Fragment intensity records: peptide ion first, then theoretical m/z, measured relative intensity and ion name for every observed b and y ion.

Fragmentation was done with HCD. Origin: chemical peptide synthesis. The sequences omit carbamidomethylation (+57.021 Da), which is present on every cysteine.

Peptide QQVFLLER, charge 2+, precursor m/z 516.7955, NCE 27
175.119;164 = y1, 257.124;155 = b2, 304.162;227 = y2, 339.203;44 = y5++, 356.193;50 = b3,
388.737;42 = y6++, 417.246;582 = y3, 452.766;4 = y7++, 503.261;7 = b4, 530.330;659 = y4,
616.345;19 = b5, 677.398;999 = y5, 776.466;671 = y6, 858.472;5 = b7, 904.525;30 = y7

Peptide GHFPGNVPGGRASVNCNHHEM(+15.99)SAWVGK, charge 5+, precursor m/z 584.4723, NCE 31
147.113;157 = y1, 195.088;675 = b2, 204.134;334 = y2, 303.203;107 = y3, 305.640;51 = b6++,
342.156;675 = b3, 489.282;66 = y4, 496.230;116 = b5, 530.748;61 = y9++, 599.277;41 = y10++,
610.273;762 = b6, 647.351;34 = y6, 656.299;48 = y11++, 704.987;74 = y19+++, 709.342;149 = b7,
736.314;47 = y12++, 737.337;999 = y20+++, 770.360;61 = y21+++, 793.335;59 = y13++, 806.394;82 = b8,
808.375;48 = y22+++, 827.382;127 = y23+++

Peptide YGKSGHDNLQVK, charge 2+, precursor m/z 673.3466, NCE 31
147.113;482 = y1, 221.092;73 = b2, 246.181;519 = y2, 349.187;209 = b3, 374.240;169 = y3,
427.230;43 = y7++, 430.188;93 = b8++, 436.219;341 = b4, 486.730;158 = b9++, 487.324;89 = y4,
493.241;133 = b5, 499.257;189 = y9++, 550.760;751 = b10++, 563.304;736 = y10++, 591.815;758 = y11++,
600.294;456 = b11++, 601.367;327 = y5, 630.299;185 = b6, 716.394;320 = y6, 745.326;247 = b7,
853.453;285 = y7, 859.369;66 = b8, 910.474;517 = y8, 972.453;278 = b9, 997.506;999 = y9,
1100.512;487 = b10, 1125.601;31 = y10, 1199.580;309 = b11

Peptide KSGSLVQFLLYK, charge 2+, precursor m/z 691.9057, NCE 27
147.113;379 = y1, 216.134;182 = b2, 273.156;26 = b3, 310.176;837 = y2, 360.188;51 = b4,
423.260;318 = y3, 424.237;65 = b8++, 473.272;160 = b5, 480.779;130 = b9++, 536.344;137 = y4,
537.321;81 = b10++, 572.340;201 = b6, 618.853;22 = b11++, 627.858;21 = y11++, 700.399;123 = b7,
811.471;306 = y6, 847.467;184 = b8, 910.540;328 = y7, 960.551;369 = b9, 1023.624;126 = y8,
1073.635;658 = b10, 1110.656;65 = y9, 1167.677;448 = y10, 1236.699;315 = b11, 1254.709;999 = y11

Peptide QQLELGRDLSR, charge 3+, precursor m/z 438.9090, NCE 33
175.119;312 = y1, 257.124;21 = b2, 262.151;47 = y2, 323.685;16 = y5++, 352.196;437 = y6++,
375.235;179 = y3, 408.738;775 = y7++, 413.233;17 = b7++, 473.259;707 = y8++, 490.262;122 = y4,
529.801;999 = y9++, 570.804;70 = b10++, 593.831;111 = y10++, 612.335;7 = b5, 669.357;8 = b6,
703.385;7 = y6

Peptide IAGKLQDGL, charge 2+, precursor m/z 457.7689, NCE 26
132.102;150 = y1, 185.128;348 = b2, 189.123;42 = y2, 242.150;29 = b3, 304.150;85 = y3,
370.245;38 = b4, 392.222;31 = b8++, 432.209;96 = y4, 483.329;22 = b5, 545.293;54 = y5,
611.388;72 = b6, 673.388;23 = y6, 726.414;29 = b7, 730.409;927 = y7, 783.436;132 = b8,
801.446;999 = y8

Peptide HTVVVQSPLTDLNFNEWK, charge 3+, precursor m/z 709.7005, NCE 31
147.113;405 = y1, 239.114;408 = b2, 332.692;176 = b6++, 333.192;666 = y2, 338.182;319 = b3,
376.208;118 = b7++, 437.251;900 = b4, 462.235;102 = y3, 536.319;953 = b5, 576.278;308 = y4,
664.378;676 = b6, 688.846;337 = y11++, 723.346;572 = y5, 751.410;953 = b7, 837.389;906 = y6,
950.473;390 = y7, 961.547;142 = b9, 1065.500;694 = y8, 1166.548;999 = y9, 1177.621;163 = b11,
1279.632;159 = y10, 1376.684;134 = y11

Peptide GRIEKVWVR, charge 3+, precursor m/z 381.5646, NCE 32
175.119;366 = y1, 214.130;228 = b2, 230.637;9 = y3++, 274.187;226 = y2, 280.171;9 = y4++,
292.679;11 = b5++, 327.214;95 = b3, 342.214;102 = b6++, 456.257;323 = b4, 460.267;999 = y3,
484.787;4 = b8++, 559.335;304 = y4, 584.352;495 = b5, 683.420;23 = b6, 687.430;33 = y5,
816.473;9 = y6

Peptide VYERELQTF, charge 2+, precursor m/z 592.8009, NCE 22
166.086;330 = y1, 263.139;184 = b2, 267.134;972 = y2, 392.182;30 = b3, 395.193;126 = y3,
395.708;14 = b6++, 459.738;284 = b7++, 508.277;13 = y4, 510.261;556 = b8++, 543.267;37 = y8++,
548.283;57 = b4, 637.319;7 = y5, 677.325;58 = b5, 790.409;344 = b6, 793.420;58 = y6,
918.468;999 = b7, 922.463;266 = y7, 1019.516;253 = b8, 1085.526;79 = y8

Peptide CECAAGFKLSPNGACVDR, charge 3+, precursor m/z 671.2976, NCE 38
175.119;718 = y1, 290.081;536 = b2, 389.214;47 = y3, 444.703;52 = y8++, 450.111;258 = b3,
549.245;182 = y4, 620.282;59 = y5, 677.304;313 = y6, 791.346;260 = y7, 888.399;999 = y8,
975.431;726 = y9, 1088.515;494 = y10, 1216.610;75 = y11

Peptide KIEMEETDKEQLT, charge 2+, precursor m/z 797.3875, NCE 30
120.066;80 = y1, 233.150;169 = y2, 242.186;256 = b2, 361.208;100 = y3, 371.229;325 = b3,
490.251;21 = y4, 502.269;200 = b4, 552.766;36 = b9++, 617.287;305 = b10++, 618.346;185 = y5,
631.312;253 = b5, 681.316;887 = b11++, 733.373;131 = y6, 737.858;999 = b12++, 760.355;334 = b6,
834.420;137 = y7, 861.402;193 = b7, 963.463;163 = y8, 976.429;559 = b8, 1092.505;146 = y9,
1104.524;267 = b9, 1223.546;163 = y10, 1233.567;373 = b10, 1352.589;313 = y11, 1361.625;118 = b11,
1465.673;106 = y12

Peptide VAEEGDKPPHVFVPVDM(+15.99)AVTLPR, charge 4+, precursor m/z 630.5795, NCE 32
171.113;123 = b2, 175.119;134 = y1, 272.172;353 = y2, 293.190;16 = y5++, 385.256;130 = y3,
402.226;17 = y7++, 429.198;38 = b4, 459.739;16 = y8++, 486.303;999 = y4, 530.757;111 = b10++,
557.800;19 = y10++, 580.291;116 = b11++, 585.372;421 = y5, 653.825;216 = b12++, 656.409;277 = y6,
703.359;485 = b13++, 729.341;26 = b7, 751.886;44 = b14++, 801.420;128 = b15++, 803.444;31 = y7,
858.933;362 = b16++, 918.471;41 = y8, 932.451;91 = b17++, 967.969;52 = b18++, 1060.506;27 = b10,
1114.593;28 = y10, 1159.574;21 = b11, 1306.643;32 = b12, 1405.711;85 = b13

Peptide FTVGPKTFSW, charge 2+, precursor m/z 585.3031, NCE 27
205.097;999 = y1, 249.123;427 = b2, 292.129;586 = y2, 348.192;15 = b3, 383.200;64 = y6++,
405.213;81 = b4, 411.711;14 = y7++, 439.198;18 = y3, 461.245;75 = y8++, 511.769;16 = y9++,
540.245;14 = y4, 630.361;108 = b6, 668.340;24 = y5, 731.409;75 = b7, 765.393;417 = y6,
822.414;757 = y7, 878.477;346 = b8, 921.483;674 = y8, 965.509;580 = b9, 1022.531;101 = y9